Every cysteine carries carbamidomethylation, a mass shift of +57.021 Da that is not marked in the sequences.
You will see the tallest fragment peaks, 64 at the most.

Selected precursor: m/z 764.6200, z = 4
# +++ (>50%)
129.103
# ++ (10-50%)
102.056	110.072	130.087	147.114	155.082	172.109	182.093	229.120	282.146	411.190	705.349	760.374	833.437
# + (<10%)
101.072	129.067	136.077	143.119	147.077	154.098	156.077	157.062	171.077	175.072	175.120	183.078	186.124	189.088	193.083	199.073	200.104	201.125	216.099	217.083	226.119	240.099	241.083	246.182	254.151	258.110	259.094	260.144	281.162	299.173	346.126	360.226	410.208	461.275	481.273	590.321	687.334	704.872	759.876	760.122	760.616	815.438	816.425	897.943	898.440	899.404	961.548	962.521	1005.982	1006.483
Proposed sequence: QAVEMKNDKSEEEQSSSSVKKDETNVK selected as M+1, 90%
PTMs: none; Elemental formula: C123H208N36O52S; Calculated mass: 3053.4459 Da; Matched intensity: 79%; Cleavages seen: 13 of 26; Source protein: Heterogeneous nuclear ribonucleoproteins C1/C2 (HNRNPC, P07910); Residues: 224-250; Species: Homo sapiens; Neutral mass: 3054.451 Da (M+1 peak)
Annotation:
- 101.07: a1
- 102.06: immonium E
- 129.10: y1-H2O
- 130.09: y1-NH3
- 147.08: internal SS-CO
- 147.11: y1
- 157.06: internal SS-H2O
- 172.11: a2
- 175.07: internal SS
- 182.09: b2-H2O
- 183.08: b2-NH3
- 189.09: internal SE-CO
- 199.07: internal SE-H2O
- 200.10: b2
- 201.13: internal VE-CO
- 216.10: internal QS
- 217.08: internal SE
- 229.12: internal VE
- 240.10: internal EQ-H2O
- 241.08: internal EE-H2O
- 246.18: y2
- 258.11: internal EQ
- 259.09: internal EE
- 260.14: internal MK
- 281.16: b3-H2O
- 282.15: b3-NH3
- 299.17: b3
- 346.13: internal SEE
- 360.23: y3
- 410.21: b4-H2O
- 411.19: b4-NH3
- 461.28: y4
- 481.27: y8++
- 590.32: y5
- 687.33: y6-H2O
- 704.87: y13++
- 705.35: y6
- 759.88: prec-H2O++++
- 760.12: prec-NH3++++
- 760.37: prec-NH3++++ iso1
- 815.44: y7-H2O
- 833.44: y7
- 897.94: y16++
- 898.44: y16++ iso1
- 899.40: b8-NH3
- 1005.98: y18++
- 1006.48: y18++ iso1

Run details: The sample was prepared from Homo sapiens. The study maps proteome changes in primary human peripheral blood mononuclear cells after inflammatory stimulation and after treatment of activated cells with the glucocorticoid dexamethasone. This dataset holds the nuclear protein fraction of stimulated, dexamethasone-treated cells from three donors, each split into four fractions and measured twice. Sample conditions: material: peripheral blood mononuclear cells; treatment: inflammatory stimulation plus dexamethasone; extract: nuclear proteins; method: Q Exactive LC-MS/MS. Proteins were proteolysed with trypsin. Fragmentation: HCD.